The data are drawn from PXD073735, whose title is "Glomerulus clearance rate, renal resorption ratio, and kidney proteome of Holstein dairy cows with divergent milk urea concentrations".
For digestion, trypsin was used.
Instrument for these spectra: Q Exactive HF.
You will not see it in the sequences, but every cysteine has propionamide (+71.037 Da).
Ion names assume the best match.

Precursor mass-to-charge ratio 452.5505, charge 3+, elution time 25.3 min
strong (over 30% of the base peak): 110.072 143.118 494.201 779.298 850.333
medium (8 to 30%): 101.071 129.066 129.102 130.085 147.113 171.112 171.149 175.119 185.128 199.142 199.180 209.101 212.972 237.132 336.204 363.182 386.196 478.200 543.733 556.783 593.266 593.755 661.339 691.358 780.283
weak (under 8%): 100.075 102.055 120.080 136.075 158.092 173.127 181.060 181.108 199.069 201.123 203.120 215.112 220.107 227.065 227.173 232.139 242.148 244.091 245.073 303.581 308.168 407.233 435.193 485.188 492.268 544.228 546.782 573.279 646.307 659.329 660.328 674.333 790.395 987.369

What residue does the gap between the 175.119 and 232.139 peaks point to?
Gap 57.020: glycine (G), residue mass 57.021.

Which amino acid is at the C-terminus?
Arginine [R].

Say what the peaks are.
internal AG-CO = 101.071, imm(E) = 102.055, imm(H) = 110.072, internal AG = 129.066, a2 = 143.118, y1-NH3 = 158.092, b2 = 171.112, internal VV-CO = 171.149, y1 = 175.119, internal HA-CO = 181.108, internal VV = 199.142, internal HA = 209.101, y2-NH3 = 215.112, y2 = 232.139, internal VH = 237.132, internal VVH = 336.204, y3 = 363.182, y4 = 478.200, y9-H2O++ = 485.188, y9++ = 494.201, y10++ = 543.733, y11++ = 593.266, y7 = 779.298, y8 = 850.333

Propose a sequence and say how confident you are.
AVVVHAGEDDMGR (0.99)

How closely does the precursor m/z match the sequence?
The mass error is -0.2 ppm, as the calculated m/z is 452.5506.

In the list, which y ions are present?
y1, y2, y3, y4, y7, y8, y9, y10 and y11.